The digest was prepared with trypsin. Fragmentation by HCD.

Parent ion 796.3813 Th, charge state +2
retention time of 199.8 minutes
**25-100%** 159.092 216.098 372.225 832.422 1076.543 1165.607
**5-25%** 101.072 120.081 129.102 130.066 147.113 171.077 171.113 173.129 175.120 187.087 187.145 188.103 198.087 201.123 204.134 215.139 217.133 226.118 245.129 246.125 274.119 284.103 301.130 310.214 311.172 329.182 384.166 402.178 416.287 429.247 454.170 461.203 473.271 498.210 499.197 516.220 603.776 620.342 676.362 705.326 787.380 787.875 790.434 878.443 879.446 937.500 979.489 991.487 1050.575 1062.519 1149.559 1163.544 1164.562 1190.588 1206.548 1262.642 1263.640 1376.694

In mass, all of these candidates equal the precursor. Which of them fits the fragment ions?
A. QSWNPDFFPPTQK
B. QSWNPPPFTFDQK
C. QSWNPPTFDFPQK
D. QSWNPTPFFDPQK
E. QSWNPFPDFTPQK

E, peptide QSWNPFPDFTPQK. The counts of b and y ions that match are 8 for A, 7 for B, 8 for C, 9 for D and 11 for E.

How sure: 99%
Fragment matches: 147.113 y1; 372.225 y3; 473.271 y4; 620.342 y5; 832.422 y7; 979.489 y8; 1076.543 y9; 1190.588 y10; 216.098 b2; 402.178 b3; 516.220 b4; 129.102 y1-H2O; 198.087 b2-H2O; 384.166 b3-H2O; 498.210 b4-H2O; 499.197 b4-NH3; 101.072 a1; 188.103 a2; 787.380 parent-H2O^2; 787.875 parent-NH3^2; 217.133 PF-CO internal; 226.118 PQ internal; 245.129 PF internal; 246.125 SW-CO internal; 274.119 SW internal; 301.130 WN internal; 461.203 PDFT internal; 705.326 PFPDFT internal; 120.081 imm. F; 159.092 imm. W